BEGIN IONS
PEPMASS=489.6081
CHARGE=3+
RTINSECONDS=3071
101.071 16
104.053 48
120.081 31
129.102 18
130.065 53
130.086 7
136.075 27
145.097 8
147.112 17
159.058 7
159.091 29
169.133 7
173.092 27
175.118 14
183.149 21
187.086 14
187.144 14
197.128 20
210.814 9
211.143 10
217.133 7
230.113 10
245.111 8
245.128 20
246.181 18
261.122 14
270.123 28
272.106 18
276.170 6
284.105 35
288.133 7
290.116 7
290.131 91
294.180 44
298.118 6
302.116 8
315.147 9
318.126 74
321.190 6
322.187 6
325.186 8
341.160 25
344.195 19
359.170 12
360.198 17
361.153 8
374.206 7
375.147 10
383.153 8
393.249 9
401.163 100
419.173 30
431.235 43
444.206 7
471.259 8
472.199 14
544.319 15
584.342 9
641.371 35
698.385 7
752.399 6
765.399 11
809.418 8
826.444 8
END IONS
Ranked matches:
1. YPIPINQPLAGQR (prob. 99%)
Formula: C67H107N19O18; Monoisotopic mass: 1465.8041 Da; Backbone bonds with an ion: 10 of 12; Measured neutral mass: 1465.802 Da; Order not fixed by the main ion series: Y1-P2, G11-Q12
What each peak is: 175.12 -> y1 +R; 360.20 -> y3 +GQ; 431.24 -> y4 +A; 544.32 -> y5 +L; 641.37 -> y6 +P; 321.19 -> y6++; 261.12 -> b2 +YP; 374.21 -> b3 +I; 471.26 -> b4 +P; 584.34 -> b5 +I; 698.39 -> b6 +N; 826.44 -> b7 +Q; 752.40 -> y7-NH3; 809.42 -> b7-NH3; 101.07 -> immonium Q; 136.08 -> immonium Y

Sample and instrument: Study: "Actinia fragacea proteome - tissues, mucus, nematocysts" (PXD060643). This one is from Actinia fragacea. Sample details: material: nematocysts; extract: SDT buffer protein extract, trypsin digest. Proteins were digested with trypsin. Instrument | Q Exactive HF.